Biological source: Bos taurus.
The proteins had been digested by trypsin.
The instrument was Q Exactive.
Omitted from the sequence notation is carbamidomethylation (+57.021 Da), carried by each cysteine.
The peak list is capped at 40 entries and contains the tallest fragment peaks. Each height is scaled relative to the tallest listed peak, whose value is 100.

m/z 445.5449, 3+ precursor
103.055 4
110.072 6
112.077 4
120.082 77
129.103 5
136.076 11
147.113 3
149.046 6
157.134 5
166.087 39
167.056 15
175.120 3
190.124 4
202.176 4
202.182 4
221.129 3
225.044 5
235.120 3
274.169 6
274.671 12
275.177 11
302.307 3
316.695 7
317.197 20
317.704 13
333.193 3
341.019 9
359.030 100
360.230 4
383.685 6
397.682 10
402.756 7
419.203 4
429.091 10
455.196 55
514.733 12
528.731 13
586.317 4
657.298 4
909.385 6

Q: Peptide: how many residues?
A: 11 residues long.

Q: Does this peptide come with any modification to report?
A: No.

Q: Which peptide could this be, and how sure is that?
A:
1. DNRPSSHDFIF	0.99

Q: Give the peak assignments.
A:
- y1 +F, 166.087
- b6, 657.298
- b7^2+ +H, 397.682
- b8 +D, 909.385
- b8^2+, 455.196
- b9^2+ +F, 528.731
- imm(H), 110.072
- imm(F), 120.082

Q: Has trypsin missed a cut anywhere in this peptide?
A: There are none.

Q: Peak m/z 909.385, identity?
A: The ion b8 gives the peak at m/z 909.385; it corresponds to the first 8 residues (DNRPSSHD), charge 1+.

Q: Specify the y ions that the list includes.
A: y1.